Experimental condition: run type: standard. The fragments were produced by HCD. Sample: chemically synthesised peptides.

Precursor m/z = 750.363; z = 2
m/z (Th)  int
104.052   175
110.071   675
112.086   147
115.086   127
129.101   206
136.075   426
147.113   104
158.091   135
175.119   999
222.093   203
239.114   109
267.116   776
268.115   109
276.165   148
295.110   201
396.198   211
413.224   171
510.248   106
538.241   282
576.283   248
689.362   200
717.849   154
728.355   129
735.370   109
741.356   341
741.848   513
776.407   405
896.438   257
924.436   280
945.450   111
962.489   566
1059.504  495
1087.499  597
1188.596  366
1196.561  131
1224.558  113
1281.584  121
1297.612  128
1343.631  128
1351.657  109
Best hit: MYSRWSLYHTR
Confidence in the match: 99%
Not ruled out: nothing close
Modifications: none | Chemical formula: C68H98N20O17S | Monoisotopic mass: 1498.7140 Da | Share of listed intensity explained: 86% | Cleavages seen: 8 of 10 | Order taken from the database: M1-Y2, S3-R4
Assigned peaks: 175.119 -> y_1; 276.165 -> y_2; 413.224 -> y_3; 576.283 -> y_4; 689.362 -> y_5; 776.407 -> y_6; 962.489 -> y_7; 295.110 -> b_2; 538.241 -> b_4; 924.436 -> b_7; 1087.499 -> b_8; 1224.558 -> b_9; 158.091 -> y_1-NH3; 396.198 -> y_3-NH3; 945.450 -> y_7-NH3; 1188.596 -> y_9-NH3; 1351.657 -> y_10-NH3; 267.116 -> a_2; 510.248 -> a_4; 896.438 -> a_7; 1059.504 -> a_8; 1196.561 -> a_9; 741.356 -> parent-H2O++; 741.848 -> parent-NH3++; 239.114 -> internal HT; 104.052 -> imm(M); 110.071 -> imm(H); 112.086 -> imm(R-NH3); 136.075 -> imm(Y)